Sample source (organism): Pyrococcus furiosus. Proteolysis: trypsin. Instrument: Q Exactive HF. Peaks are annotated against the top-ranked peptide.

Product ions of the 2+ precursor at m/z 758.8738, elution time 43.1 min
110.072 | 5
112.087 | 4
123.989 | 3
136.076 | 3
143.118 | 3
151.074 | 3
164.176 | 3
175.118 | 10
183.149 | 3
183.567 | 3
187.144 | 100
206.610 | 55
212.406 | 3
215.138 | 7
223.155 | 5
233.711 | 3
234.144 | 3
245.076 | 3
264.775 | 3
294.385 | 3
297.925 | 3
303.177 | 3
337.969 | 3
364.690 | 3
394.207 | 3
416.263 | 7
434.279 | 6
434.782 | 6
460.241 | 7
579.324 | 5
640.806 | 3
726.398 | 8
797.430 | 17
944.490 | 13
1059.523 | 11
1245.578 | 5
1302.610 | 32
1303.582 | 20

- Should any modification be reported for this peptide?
  No.

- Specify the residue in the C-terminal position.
  It is arginine (R).

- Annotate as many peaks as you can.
  175.118 y1, 303.177 y2, 416.263 y3, 579.324 y4, 726.398 y5, 797.430 y6, 944.490 y7, 1059.523 y8, 1245.578 y10, 1302.610 y11, 215.138 b2, 187.144 a2, 245.076 int. ED, 112.087 R-NH3 immonium, 136.076 Y immonium

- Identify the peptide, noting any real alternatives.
  TLGGEDFAFYLQR (very high, 99%)

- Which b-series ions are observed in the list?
  b2.

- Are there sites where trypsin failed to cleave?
  There are none.

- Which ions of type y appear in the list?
  y1, y2, y3, y4, y5, y6, y7, y8, y10 and y11.